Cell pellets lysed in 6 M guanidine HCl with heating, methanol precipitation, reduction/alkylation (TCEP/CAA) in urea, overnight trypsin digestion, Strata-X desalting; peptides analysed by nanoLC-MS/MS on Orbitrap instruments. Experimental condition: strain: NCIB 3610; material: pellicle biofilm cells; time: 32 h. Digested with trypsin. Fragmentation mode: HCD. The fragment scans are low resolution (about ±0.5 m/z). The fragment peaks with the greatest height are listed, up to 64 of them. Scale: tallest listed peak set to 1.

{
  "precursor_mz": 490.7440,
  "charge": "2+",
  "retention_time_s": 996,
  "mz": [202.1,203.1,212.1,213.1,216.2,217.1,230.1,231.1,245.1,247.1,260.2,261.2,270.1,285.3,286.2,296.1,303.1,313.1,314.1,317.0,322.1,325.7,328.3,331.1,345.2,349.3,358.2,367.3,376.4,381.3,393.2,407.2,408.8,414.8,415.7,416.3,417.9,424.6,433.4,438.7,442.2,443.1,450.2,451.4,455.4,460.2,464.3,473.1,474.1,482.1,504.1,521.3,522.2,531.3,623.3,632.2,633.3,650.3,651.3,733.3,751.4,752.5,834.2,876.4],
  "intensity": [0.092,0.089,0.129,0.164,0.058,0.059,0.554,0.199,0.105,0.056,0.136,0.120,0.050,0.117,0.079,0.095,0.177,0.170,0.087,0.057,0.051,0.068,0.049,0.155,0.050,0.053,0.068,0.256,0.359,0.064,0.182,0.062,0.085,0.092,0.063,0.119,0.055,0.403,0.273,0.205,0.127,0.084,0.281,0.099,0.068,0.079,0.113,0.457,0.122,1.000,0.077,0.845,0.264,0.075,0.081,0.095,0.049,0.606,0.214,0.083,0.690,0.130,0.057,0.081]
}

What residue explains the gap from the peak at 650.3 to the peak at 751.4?
The residue mass of threonine (T) is 101.0, which matches the gap of 101.1.

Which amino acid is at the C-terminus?
It is lysine (K).

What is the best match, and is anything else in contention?
DNTEAFRK
Confidence: confident

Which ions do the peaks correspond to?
{"y_3": 450.2, "y_4": 521.3, "y_5": 650.3, "y_5++": 325.7, "y_6": 751.4, "y_6++": 376.4, "y_7++": 433.4, "b_2": 230.1, "b_3": 331.1, "b_4": 460.2, "b_7": 834.2, "y_6-H2O": 733.3, "b_2-H2O": 212.1, "b_3-H2O": 313.1, "a_2": 202.1, "y_2 or a_3": 303.1, "precursor-H2O++": 482.1, "y_3 isotope": 451.4, "y_4 isotope": 522.2, "y_5 isotope": 651.3, "y_6 isotope": 752.5}